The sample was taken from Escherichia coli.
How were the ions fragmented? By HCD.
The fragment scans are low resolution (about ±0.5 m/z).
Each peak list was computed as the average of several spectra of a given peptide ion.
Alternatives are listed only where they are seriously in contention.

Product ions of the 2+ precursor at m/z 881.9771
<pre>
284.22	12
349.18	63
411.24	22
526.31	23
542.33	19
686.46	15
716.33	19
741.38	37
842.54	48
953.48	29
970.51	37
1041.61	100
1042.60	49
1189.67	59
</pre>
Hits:
1) LLSNFFAQTEAL[+6.0201]AFGK | 90%
Bonds covered: 4 of 15
Protein: Glucose-6-phosphate isomerase (pgi, P0A6T1)
Residues whose order the peaks leave open: L1-F6, E10-K16
Matched peaks: 741.38 = y7, 842.54 = y8, 970.51 = y9, 1041.61 = y10, 953.48 = y9-NH3, 716.33 = y13-H2O++, 411.24 = b4-NH3, 1042.60 = y10 iso1